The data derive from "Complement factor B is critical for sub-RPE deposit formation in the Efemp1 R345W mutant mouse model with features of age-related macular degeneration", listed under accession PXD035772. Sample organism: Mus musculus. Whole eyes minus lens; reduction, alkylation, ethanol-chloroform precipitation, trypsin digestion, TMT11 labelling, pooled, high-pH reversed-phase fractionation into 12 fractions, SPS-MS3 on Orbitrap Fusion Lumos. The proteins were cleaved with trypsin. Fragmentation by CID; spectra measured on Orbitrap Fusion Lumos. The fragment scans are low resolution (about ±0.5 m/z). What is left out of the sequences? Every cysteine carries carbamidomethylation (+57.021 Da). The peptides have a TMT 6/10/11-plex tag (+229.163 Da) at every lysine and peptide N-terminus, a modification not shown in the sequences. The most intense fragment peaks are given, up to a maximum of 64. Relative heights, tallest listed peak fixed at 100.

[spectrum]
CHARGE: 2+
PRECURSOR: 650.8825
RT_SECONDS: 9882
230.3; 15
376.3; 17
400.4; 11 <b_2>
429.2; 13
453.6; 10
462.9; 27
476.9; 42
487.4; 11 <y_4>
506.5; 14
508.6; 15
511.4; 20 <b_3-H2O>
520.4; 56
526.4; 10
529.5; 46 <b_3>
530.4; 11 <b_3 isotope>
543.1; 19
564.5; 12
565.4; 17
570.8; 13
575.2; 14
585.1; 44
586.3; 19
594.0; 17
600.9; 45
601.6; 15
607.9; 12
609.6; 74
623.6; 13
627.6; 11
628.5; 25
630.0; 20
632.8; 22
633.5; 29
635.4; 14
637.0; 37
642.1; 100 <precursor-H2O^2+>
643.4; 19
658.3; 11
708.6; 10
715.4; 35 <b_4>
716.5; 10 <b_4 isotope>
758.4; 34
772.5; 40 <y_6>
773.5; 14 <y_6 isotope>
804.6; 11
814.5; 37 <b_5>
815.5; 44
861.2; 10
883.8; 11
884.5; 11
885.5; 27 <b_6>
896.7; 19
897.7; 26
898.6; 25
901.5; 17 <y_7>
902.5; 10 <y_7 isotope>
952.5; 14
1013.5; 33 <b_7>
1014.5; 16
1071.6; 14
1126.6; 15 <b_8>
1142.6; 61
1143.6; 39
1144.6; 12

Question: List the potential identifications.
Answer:
1. GLEWVAQIR	confident, 99%

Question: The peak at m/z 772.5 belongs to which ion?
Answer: At m/z 772.5: y_6, corresponding to the last 6 residues (WVAQIR), charge 1+.

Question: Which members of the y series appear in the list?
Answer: y4, y6 and y7.

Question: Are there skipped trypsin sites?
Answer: Zero missed sites.

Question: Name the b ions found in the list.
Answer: b2, b3, b4, b5, b6, b7 and b8.